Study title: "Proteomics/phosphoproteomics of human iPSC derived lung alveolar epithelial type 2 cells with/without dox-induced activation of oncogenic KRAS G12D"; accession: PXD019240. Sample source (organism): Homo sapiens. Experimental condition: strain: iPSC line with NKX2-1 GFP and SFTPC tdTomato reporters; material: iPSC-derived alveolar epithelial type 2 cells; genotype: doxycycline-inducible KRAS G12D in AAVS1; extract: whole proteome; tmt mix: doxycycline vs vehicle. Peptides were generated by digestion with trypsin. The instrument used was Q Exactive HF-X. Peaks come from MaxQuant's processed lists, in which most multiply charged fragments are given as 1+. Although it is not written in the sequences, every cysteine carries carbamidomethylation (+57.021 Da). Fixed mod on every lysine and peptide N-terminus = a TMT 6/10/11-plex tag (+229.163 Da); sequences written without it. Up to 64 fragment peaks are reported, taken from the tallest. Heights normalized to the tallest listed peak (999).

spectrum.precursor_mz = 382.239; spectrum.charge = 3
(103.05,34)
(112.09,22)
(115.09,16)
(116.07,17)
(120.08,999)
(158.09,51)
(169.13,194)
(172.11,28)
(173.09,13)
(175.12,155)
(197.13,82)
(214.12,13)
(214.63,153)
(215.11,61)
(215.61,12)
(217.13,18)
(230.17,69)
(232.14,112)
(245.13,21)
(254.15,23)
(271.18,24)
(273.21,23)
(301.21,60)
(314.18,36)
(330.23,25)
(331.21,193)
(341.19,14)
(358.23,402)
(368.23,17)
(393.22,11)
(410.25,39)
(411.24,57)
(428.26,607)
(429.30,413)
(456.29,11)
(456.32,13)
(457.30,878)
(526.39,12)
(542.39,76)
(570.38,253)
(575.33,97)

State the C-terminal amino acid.
Arginine (R)

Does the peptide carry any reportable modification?
No reportable modification.

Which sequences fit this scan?
AGVIFPVGR
Probability correct: 0.99

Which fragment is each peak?
y1 (175.12), y2 (232.14), y3 (331.21), y4 (428.26), y4++ (214.63), y5 (575.33), b1 (301.21), b2 (358.23), b3 (457.30), b4 (570.38), y1-NH3 (158.09), y2-NH3 (215.11), y3-NH3 (314.18), y4-H2O (410.25), y4-NH3 (411.24), a1 (273.21), a2 (330.23), a3 (429.30), a4 (542.39), PV-CO internal (169.13), PV internal (197.13), FP-CO internal (217.13), FP internal (245.13), PVG internal (254.15), Imm-R-NH3 (112.09), Imm-F (120.08), tag ion (230.17)

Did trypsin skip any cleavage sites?
No.

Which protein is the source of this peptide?
Core histone macro-H2A.2 (MACROH2A2, Q9P0M6), residues 19 to 27 (not unique: other genes encoding it, 1).

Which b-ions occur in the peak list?
b1, b2, b3 and b4.

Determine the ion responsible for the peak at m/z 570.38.
For m/z 570.38, the assignment is b4: the first 4 residues (AGVI), charge 1+.